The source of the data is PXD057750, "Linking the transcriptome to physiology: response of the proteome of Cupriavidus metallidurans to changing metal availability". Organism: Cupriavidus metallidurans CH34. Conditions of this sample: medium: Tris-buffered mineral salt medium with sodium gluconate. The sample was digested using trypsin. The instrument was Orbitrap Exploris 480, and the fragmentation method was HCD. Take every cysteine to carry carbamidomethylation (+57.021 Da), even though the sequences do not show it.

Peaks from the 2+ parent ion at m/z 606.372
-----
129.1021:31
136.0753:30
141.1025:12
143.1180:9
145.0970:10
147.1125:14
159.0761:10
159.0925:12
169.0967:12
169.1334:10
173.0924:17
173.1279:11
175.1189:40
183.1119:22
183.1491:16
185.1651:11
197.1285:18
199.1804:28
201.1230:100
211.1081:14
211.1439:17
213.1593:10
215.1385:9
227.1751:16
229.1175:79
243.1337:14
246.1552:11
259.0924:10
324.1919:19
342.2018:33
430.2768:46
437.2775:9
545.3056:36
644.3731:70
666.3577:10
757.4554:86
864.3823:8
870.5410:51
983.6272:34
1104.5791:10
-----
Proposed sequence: EVLLLVDALAR, probability 0.99
Chemical formula: C55H98N14O16; Backbone bonds with an ion: 8 of 10; Protein match: Transcription termination/antitermination protein NusA (nusA, Q1LLR5); Position in protein: 4-14; Organism: Cupriavidus metallidurans; Order not shown by the fragments: E1-V2, A8-L9
Identified fragments: 201.1230 -> a2 | 757.4554 -> y7 | 229.1175 -> b2 | 644.3731 -> y6 | 870.5410 -> y8 | 430.2768 -> y4 | 175.1189 -> y1 | 545.3056 -> y5 | 983.6272 -> y9 | 342.2018 -> b3 | 199.1804 -> LL-CO internal | 324.1919 -> b3-H2O | 227.1751 -> LL internal | 211.1081 -> b2-H2O | 185.1651 -> VL-CO internal | 246.1552 -> y2 | 213.1593 -> VL internal | 437.2775 -> b4-H2O